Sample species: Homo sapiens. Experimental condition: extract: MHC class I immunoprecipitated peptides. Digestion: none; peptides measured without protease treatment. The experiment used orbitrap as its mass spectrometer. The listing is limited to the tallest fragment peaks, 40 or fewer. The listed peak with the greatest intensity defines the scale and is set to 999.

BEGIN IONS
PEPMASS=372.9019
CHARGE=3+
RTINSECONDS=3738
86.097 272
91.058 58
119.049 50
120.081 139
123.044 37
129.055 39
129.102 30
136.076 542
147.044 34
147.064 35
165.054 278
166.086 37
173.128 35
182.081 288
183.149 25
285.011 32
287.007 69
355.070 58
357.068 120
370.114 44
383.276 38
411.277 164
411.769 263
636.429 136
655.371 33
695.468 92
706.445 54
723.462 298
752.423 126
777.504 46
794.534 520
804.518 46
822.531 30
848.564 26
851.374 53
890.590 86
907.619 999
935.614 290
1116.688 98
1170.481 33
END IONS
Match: RIIPRSVLY
Estimated probability: 0.99
Also possible: nothing close
Chemical formula: C52H89N15O12; Intensity explained: 69%; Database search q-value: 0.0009; Protein match: Nucleosome assembly protein 1-like 1 (NAP1L1, P55209); Location: 333-341
Matched peaks: imm L/I = 86.097, imm Y = 136.076, y1 = 182.081, b3 = 383.276, b7++ = 411.769, b5 = 636.429, a6 = 695.468, b6 = 723.462, a7 = 794.534, b7-H2O = 804.518, b7 = 822.531, a8 = 907.619, b8 = 935.614, prec = 1116.688